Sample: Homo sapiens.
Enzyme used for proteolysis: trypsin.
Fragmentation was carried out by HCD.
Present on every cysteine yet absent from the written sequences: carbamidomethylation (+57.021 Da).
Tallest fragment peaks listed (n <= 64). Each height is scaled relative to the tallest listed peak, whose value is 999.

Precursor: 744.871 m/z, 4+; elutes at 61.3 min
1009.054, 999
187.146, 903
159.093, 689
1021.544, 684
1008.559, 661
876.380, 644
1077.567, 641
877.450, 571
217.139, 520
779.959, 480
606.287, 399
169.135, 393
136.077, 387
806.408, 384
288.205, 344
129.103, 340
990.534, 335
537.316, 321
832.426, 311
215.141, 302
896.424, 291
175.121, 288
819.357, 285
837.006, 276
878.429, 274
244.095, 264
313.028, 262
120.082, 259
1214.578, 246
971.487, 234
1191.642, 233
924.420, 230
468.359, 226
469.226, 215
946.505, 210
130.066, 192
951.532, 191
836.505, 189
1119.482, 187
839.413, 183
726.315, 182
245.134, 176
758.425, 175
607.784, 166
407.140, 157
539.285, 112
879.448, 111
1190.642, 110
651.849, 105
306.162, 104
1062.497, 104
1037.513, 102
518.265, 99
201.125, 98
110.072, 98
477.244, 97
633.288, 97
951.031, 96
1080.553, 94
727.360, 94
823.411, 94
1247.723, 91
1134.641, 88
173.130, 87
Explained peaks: 175.121 is y1+, 306.162 is y2+, 469.226 is y3+, 606.287 is y4+, 806.408 is y6+, 877.450 is y7+, 990.534 is y8+, 1077.567 is y9+, 539.285 is y9++, 1190.642 is y10+, 832.426 is y14++, 245.134 is b2+, 971.487 is b8+, 1214.578 is b10+, 607.784 is b10++, 823.411 is y14-H2O++, 477.244 is b8-H2O++, 217.139 is a2+, 110.072 is immonium H, 120.082 is immonium F, 136.077 is immonium Y
Rank 1: LMSFHQNLQDVTEDQLSLASIHYMR - near certain, 99%
Modifications: none
Share of listed intensity explained: 32%
Backbone bonds with an ion: 13 of 24
Order taken from the database: L1-M2, S3-L8, Q9-D10, T12-Q15, S20-I21